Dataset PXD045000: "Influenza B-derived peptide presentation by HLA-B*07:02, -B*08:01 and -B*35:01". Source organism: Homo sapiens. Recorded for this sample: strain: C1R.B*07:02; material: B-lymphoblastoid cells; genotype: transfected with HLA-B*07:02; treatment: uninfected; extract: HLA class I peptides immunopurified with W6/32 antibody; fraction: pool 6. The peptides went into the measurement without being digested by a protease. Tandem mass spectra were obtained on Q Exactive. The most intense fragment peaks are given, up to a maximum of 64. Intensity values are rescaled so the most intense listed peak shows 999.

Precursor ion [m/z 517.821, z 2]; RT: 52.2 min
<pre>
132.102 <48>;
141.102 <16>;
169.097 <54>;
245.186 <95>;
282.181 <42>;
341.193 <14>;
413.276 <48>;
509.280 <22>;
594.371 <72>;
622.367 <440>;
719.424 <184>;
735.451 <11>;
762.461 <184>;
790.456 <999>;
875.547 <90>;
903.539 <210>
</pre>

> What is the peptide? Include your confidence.
SPRPALPALL
Estimated probability: 99%

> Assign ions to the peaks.
132.102	y1
141.102	int PA-CO
169.097	int PA
245.186	y2
282.181	int PAL
341.193	b3
413.276	y4
509.280	b5
594.371	a6
622.367	b6
719.424	b7
762.461	a8
790.456	b8
875.547	a9
903.539	b9

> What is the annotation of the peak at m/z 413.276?
m/z 413.276, ion y4, the last 4 residues (PALL), charge 1+.

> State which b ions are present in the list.
b3, b5, b6, b7, b8 and b9.

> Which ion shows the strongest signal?
Ion b8 is the peak at m/z 790.456: the first 8 residues (SPRPALPA), charge 1+.

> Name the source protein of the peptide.
Intercellular adhesion molecule 1 (ICAM1, P05362), residues 5 to 14.